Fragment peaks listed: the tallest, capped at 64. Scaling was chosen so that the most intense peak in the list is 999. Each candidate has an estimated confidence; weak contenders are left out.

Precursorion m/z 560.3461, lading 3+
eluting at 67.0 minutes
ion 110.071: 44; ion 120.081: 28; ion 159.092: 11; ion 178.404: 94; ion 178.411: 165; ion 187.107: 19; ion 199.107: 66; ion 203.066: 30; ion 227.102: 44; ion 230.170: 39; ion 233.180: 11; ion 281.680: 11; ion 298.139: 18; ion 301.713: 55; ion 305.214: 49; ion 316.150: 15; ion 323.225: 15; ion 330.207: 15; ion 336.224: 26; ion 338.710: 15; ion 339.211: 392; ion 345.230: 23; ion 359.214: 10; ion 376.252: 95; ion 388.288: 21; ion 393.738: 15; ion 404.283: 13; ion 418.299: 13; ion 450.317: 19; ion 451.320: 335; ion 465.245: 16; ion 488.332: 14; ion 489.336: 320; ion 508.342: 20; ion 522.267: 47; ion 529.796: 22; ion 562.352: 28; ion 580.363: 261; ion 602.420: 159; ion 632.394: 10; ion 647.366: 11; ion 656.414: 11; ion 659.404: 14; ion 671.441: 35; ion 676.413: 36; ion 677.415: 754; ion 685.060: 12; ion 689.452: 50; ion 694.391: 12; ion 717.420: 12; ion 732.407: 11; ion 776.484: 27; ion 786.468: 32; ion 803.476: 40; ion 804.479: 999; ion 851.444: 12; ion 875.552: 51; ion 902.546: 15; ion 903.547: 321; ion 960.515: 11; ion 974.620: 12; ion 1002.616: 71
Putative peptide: [TMTpro]-ALLSDVVPEK[TMTpro]
Probability correct: 0.99
PTMs: a TMTpro tag on the N-terminus and a TMTpro tag on K10
Monoisotopic mass: 1678.0162 Da
Mass error: +0.2 ppm
Backbone bonds with an ion: 9 of 9
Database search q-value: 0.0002
Protein's organism: Homo sapiens
Residues whose order the peaks leave open: none
Marked peaks:
* 804.479 = b5
* 677.415 = y3
* 339.211 = y3²⁺
* 451.320 = y1
* 903.547 = b6
* 489.336 = b2
* 580.363 = y2
* 602.420 = b3
* 376.252 = b1
* 1002.616 = b7
* 199.107 = int PE-CO
* 875.552 = y5
* 689.452 = b4
* 305.214 = tag ion
* 227.102 = int PE
* 671.441 = b4-H2O
* 786.468 = b5-H2O
* 203.066 = int SD
* 562.352 = y2-H2O
* 776.484 = y4
* 298.139 = int LSD-H2O
* 316.150 = int LSD
* 330.207 = y3-H2O²⁺
* 659.404 = y3-H2O
* 974.620 = a7
* 281.680 = y2-H2O²⁺

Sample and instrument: Organism of origin: Homo sapiens. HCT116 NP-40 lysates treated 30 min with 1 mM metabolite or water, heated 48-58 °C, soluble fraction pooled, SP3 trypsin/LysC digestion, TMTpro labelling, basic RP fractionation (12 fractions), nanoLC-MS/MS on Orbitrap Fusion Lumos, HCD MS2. Sample conditions: strain: HCT116; material: cell lysate; extract: soluble fraction after 48-58 °C heat gradient; multiplexed treatments: water control, O-acetyl-ADP-ribose, ADP-ribose, nicotinamide, NAD, AMP (1 mM each). The sample was digested using trypsin. The peptide ions were fragmented by HCD; the mass spectrometer was Orbitrap Fusion Lumos.